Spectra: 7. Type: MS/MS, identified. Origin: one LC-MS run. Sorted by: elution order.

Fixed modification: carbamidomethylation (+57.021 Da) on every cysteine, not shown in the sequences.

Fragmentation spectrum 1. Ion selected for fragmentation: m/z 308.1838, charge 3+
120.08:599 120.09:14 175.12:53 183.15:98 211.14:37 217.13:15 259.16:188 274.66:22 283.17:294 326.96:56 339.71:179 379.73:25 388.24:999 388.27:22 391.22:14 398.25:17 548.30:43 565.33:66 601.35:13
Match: FPLPHRR (confidence 99%)
Annotated peaks: 175.12 (y_1) | 565.33 (y_4) | 283.17 (y_4^2+) | 339.71 (y_5^2+) | 388.24 (y_6^2+) | 259.16 (y_6^3+) | 548.30 (y_4-NH3) | 274.66 (y_4-NH3^2+) | 379.73 (y_6-NH3^2+) | 217.13 (a_2) | 183.15 (int. PL-CO) | 211.14 (int. PL) | 601.35 (int. PLPHR) | 120.08 (F immonium)

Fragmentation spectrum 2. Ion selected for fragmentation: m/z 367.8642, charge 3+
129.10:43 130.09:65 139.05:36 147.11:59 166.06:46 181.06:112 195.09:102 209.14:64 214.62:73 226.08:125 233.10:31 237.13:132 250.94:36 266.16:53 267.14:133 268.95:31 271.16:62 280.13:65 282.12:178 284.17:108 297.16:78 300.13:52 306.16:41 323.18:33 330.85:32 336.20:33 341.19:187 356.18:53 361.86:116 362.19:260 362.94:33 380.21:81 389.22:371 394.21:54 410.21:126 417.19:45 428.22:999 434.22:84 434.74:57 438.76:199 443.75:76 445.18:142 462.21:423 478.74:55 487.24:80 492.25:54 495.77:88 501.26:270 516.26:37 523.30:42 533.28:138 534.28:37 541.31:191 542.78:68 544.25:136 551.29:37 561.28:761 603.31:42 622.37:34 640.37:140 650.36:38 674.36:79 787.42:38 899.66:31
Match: (-17.03)-QNVHVLSGHK (confidence 99%)
Annotated peaks: 147.11 (y_1) | 284.17 (y_2) | 341.19 (y_3) | 428.22 (y_4) | 214.62 (y_4^2+) | 541.31 (y_5) | 271.16 (y_5^2+) | 640.37 (y_6) | 389.22 (y_7^2+) | 438.76 (y_8^2+) | 495.77 (y_9^2+) | 330.85 (y_9^3+) | 226.08 (b_2) | 462.21 (b_4) | 561.28 (b_5) | 674.36 (b_6) | 129.10 (y_1-H2O) | 130.09 (y_1-NH3) | 266.16 (y_2-H2O) | 267.14 (y_2-NH3) | 323.18 (y_3-H2O) | 410.21 (y_4-H2O) | 523.30 (y_5-H2O) | 622.37 (y_6-H2O) | 380.21 (y_7-H2O^2+) | 445.18 (b_4-NH3) | 544.25 (b_5-NH3) | 297.16 (a_3) | 434.22 (a_4) | 533.28 (a_5) | 361.86 (prec-H2O^3+) | 362.19 (prec-NH3^3+) | 551.29 (prec^2+) | 195.09 (int. GH) | 209.14 (int. VH-CO) | 237.13 (int. VH) | 282.12 (int. SGH) | 336.20 (int. VHV)

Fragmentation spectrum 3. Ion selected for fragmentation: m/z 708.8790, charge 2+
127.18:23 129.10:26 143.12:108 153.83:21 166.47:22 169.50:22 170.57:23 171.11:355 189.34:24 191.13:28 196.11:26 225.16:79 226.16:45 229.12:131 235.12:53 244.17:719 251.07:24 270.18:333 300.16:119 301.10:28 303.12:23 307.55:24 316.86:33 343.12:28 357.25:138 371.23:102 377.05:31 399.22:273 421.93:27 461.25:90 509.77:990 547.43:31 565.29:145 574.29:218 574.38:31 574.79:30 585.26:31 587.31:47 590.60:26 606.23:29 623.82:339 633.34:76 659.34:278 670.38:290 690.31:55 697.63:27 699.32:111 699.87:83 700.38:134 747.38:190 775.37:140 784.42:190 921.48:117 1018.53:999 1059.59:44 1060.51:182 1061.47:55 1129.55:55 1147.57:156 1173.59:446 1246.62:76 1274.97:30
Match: VAVEPHNPSELPK (confidence 99%)
Annotated peaks: 244.17 (y_2) | 357.25 (y_3) | 670.38 (y_6) | 784.42 (y_7) | 921.48 (y_8) | 461.25 (y_8^2+) | 1018.53 (y_9) | 509.77 (y_9^2+) | 1147.57 (y_10) | 574.29 (y_10^2+) | 623.82 (y_11^2+) | 659.34 (y_12^2+) | 171.11 (b_2) | 270.18 (b_3) | 399.22 (b_4) | 633.34 (b_6) | 747.38 (b_7) | 1060.51 (b_10) | 1173.59 (b_11) | 129.10 (y_1-H2O) | 226.16 (y_2-H2O) | 565.29 (y_10-H2O^2+) | 143.12 (a_2) | 371.23 (a_4) | 699.87 (prec-H2O^2+) | 229.12 (int. VE) | 235.12 (int. PH) | 300.16 (int. AVE)

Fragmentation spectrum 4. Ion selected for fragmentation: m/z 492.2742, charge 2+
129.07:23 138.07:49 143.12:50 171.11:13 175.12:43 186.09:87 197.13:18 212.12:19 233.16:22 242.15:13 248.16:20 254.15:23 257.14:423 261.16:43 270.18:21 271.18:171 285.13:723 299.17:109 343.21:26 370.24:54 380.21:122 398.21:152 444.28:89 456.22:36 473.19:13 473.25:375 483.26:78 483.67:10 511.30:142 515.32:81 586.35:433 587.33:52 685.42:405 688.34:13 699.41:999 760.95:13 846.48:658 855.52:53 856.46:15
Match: HFLLPSNR (confidence 99%)
Annotated peaks: 175.12 (y_1) | 473.25 (y_4) | 699.41 (y_6) | 846.48 (y_7) | 285.13 (b_2) | 398.21 (b_3) | 511.30 (b_4) | 456.22 (y_4-NH3) | 380.21 (b_3-H2O) | 257.14 (a_2) | 483.26 (prec-H2O^2+) | 233.16 (int. FL-CO) | 261.16 (int. FL)
Probable co-eluting peptide: GAGLVAAPVTK, charge 2, m/z 492.30; its peaks: 129.07 (b_2) | 186.09 (b_3) | 248.16 (y_2) | 299.17 (b_4) | 444.28 (y_4) | 515.32 (y_5) | 685.42 (y_7) | 855.52 (y_9)

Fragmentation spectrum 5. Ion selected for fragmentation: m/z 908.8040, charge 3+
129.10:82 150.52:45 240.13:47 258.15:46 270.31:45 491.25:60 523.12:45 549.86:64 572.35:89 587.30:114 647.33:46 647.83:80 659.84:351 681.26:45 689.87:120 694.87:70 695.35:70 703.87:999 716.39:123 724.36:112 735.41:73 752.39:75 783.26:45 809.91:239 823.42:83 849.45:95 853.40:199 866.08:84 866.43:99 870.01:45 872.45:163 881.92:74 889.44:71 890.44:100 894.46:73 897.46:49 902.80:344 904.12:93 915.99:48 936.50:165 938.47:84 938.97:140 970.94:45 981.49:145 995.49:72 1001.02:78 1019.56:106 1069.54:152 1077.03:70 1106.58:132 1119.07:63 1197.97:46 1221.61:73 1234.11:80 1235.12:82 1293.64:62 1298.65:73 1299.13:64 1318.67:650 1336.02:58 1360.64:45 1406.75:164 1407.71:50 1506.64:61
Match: KETEVHEKPSQLPDSGLNYGLNIR (confidence 99%)
Annotated peaks: 572.35 (y_5) | 735.41 (y_6) | 849.45 (y_7) | 1019.56 (y_9) | 1106.58 (y_10) | 1221.61 (y_11) | 1318.67 (y_12) | 659.84 (y_12^2+) | 716.39 (y_13^2+) | 872.45 (y_16^2+) | 936.50 (y_17^2+) | 1001.02 (y_18^2+) | 1069.54 (y_19^2+) | 1119.07 (y_20^2+) | 1234.11 (y_22^2+) | 1298.65 (y_23^2+) | 258.15 (b_2) | 587.30 (b_5) | 724.36 (b_6) | 853.40 (b_7) | 981.49 (b_8) | 491.25 (b_8^2+) | 1293.64 (b_11) | 647.33 (b_11^2+) | 1406.75 (b_12) | 703.87 (b_12^2+) | 752.39 (b_13^2+) | 809.91 (b_14^2+) | 881.92 (b_16^2+) | 938.47 (b_17^2+) | 995.49 (b_18^2+) | 1077.03 (b_19^2+) | 240.13 (b_2-H2O) | 694.87 (b_12-H2O^2+) | 695.35 (b_12-NH3^2+) | 902.80 (prec-H2O^3+) | 938.97 (b_17^2+ M+1)

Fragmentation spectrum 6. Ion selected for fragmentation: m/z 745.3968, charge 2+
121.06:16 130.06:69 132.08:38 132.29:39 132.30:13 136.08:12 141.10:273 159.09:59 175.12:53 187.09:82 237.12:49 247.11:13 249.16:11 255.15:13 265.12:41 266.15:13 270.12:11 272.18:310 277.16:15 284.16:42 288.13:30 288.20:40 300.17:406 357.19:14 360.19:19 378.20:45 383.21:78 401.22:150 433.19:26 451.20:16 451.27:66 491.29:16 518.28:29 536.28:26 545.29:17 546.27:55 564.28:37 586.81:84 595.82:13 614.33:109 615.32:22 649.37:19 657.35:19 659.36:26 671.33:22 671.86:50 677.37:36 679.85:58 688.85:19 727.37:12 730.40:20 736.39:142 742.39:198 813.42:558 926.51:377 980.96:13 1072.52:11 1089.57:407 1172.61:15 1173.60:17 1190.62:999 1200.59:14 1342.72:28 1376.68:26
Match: LWTYLAQYYIR (confidence 99%)
Annotated peaks: 175.12 (y_1) | 288.20 (y_2) | 451.27 (y_3) | 614.33 (y_4) | 742.39 (y_5) | 813.42 (y_6) | 926.51 (y_7) | 1089.57 (y_8) | 545.29 (y_8^2+) | 1190.62 (y_9) | 595.82 (y_9^2+) | 688.85 (y_10^2+) | 300.17 (b_2) | 401.22 (b_3) | 564.28 (b_4) | 677.37 (b_5) | 1172.61 (y_9-H2O) | 1173.60 (y_9-NH3) | 586.81 (y_9-H2O^2+) | 679.85 (y_10-H2O^2+) | 383.21 (b_3-H2O) | 546.27 (b_4-H2O) | 659.36 (b_5-H2O) | 730.40 (b_6-H2O) | 272.18 (a_2) | 649.37 (a_5) | 736.39 (prec-H2O^2+) | 237.12 (int. TY-CO) | 247.11 (int. TY-H2O) | 249.16 (int. YL-CO) | 265.12 (int. TY) | 270.12 (int. WT-H2O) | 277.16 (int. YL) | 288.13 (int. WT) | 360.19 (int. TYL-H2O) | 378.20 (int. TYL) | 433.19 (int. WTY-H2O) | 451.20 (int. WTY) | 136.08 (Y immonium) | 159.09 (W immonium)

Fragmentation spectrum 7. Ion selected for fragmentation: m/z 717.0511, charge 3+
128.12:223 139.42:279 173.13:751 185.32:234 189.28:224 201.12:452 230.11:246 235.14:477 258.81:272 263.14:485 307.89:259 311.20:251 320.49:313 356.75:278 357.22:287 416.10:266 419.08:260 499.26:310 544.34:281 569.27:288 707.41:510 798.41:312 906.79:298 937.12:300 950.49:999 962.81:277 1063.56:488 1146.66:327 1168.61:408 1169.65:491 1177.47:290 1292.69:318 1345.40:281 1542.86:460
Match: TVLTVDDLSAALNEYGINLK (confidence 90%)
Annotated peaks: 544.34 (y_5) | 707.41 (y_6) | 950.49 (y_8) | 1063.56 (y_9) | 1292.69 (y_12) | 201.12 (b_2) | 357.22 (y_3-NH3) | 173.13 (a_2)

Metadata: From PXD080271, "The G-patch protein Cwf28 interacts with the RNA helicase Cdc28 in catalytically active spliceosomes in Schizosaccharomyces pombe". Organism: Schizosaccharomyces pombe. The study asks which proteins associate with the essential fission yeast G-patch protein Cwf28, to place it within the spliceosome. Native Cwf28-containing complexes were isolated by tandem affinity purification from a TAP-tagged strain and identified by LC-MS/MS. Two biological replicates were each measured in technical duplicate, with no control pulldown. Sample conditions: strain: h- cwf28-TAP::KanMX4; genotype: Cwf28 C-terminally TAP-tagged; material: tandem affinity purification eluate from cells; treatment: bait: Cwf28-TAP; medium: YE + 5S, 32 °C; extract: tandem affinity purification, tryptic digest. Enzyme used for proteolysis: trypsin. Acquisition: HCD on LTQ Orbitrap Elite.